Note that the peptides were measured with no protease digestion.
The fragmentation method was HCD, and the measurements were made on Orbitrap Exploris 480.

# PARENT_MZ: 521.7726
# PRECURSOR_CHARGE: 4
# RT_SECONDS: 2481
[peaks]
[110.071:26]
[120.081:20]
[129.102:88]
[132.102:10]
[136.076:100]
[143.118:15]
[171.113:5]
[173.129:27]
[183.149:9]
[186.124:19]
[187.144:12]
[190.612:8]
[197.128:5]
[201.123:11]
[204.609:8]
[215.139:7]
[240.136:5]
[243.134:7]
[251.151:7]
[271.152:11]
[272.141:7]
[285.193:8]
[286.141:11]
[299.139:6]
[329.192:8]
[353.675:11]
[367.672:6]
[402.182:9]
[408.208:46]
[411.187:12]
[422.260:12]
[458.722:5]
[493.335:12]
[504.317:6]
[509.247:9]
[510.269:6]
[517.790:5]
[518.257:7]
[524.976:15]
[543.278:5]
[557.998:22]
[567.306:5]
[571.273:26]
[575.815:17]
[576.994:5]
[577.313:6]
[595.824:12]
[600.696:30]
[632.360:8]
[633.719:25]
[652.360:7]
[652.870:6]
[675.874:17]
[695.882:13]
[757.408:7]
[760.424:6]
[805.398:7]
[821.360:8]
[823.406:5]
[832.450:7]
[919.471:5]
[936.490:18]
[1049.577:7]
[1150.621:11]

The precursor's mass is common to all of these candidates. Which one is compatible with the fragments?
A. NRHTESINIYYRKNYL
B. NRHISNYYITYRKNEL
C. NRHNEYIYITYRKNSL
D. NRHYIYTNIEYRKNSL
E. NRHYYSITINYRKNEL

NRHYYSITINYRKNEL, option E. Count the b and y ions that match: 5 for A, 4 for B, 4 for C, 7 for D and 16 for E.

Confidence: 0.99
Annotation: 110.07 [immonium H]; 132.10 [y1]; 136.08 [immonium Y]; 173.13 [internal SI-CO]; 187.14 [internal IT-CO]; 197.13 [internal IT-H2O]; 201.12 [internal SI]; 204.61 [b3^2]; 215.14 [internal IT]; 243.13 [y2-H2O]; 271.15 [b2]; 286.14 [b4^2]; 367.67 [b5^2]; 402.18 [b6-H2O^2]; 408.21 [b3]; 411.19 [b6^2]; 458.72 [b7-H2O^2]; 509.25 [b8-H2O^2]; 518.26 [b8^2]; 543.28 [a4]; 567.31 [y9-NH3^2]; 571.27 [b4]; 575.82 [y9^2]; 632.36 [y10^2]; 675.87 [y11^2]; 757.41 [y12^2]; 919.47 [y7-NH3]; 936.49 [y7]; 1049.58 [y8]; 1150.62 [y9]